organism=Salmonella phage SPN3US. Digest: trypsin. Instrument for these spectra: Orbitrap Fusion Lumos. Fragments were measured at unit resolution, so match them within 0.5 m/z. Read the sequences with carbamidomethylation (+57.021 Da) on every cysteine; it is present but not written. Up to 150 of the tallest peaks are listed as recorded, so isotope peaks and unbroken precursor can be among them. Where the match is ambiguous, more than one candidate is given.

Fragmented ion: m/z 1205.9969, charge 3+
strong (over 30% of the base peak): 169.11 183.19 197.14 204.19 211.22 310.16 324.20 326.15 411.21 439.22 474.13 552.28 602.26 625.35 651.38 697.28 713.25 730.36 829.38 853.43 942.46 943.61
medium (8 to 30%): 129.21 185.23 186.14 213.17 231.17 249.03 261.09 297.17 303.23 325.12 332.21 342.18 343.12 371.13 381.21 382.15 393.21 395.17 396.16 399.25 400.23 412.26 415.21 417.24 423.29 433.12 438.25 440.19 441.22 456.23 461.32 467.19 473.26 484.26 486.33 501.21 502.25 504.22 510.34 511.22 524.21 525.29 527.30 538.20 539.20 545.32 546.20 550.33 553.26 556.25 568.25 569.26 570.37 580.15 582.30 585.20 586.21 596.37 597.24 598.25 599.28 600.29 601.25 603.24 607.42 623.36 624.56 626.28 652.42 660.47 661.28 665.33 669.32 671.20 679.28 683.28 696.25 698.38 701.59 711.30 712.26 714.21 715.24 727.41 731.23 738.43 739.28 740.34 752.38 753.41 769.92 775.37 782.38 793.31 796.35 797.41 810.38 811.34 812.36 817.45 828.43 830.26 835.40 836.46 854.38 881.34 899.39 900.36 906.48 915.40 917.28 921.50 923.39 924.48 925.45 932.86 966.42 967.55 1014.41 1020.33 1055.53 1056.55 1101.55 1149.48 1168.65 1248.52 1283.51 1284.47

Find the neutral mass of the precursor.
3614.969 Da. Working: subtract the proton mass 1.00728 from the m/z, then multiply by 3.

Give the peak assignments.
204.19 y2; 303.23 y3; 417.24 y4; 474.13 y5; 545.32 y6; 602.26 y7; 730.36 y8; 829.38 y9; 942.46 y10; 1055.53 y11; 1168.65 y12; 326.15 b3; 439.22 b4; 552.28 b5; 651.38 b6; 738.43 b7; 853.43 b8; 399.25 y4-H2O; 400.23 y4-NH3; 456.23 y5-H2O; 527.30 y6-H2O; 812.36 y9-NH3; 440.19 b4 13C; 553.26 b5 13C; 603.24 y7 13C; 652.42 b6 13C; 731.23 y8 13C; 830.26 y9 13C; 854.38 b8 13C; 943.61 y10 13C; 1056.55 y11 13C

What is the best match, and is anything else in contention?
1. IDPILVSDPAQVATM[Oxidation]LAPVLTGNDLILVQGAGNVGK - 0.99

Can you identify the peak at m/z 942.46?
m/z 942.46: y10, the last 10 residues (LVQGAGNVGK), charge 1+.

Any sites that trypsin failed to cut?
No missed cleavages.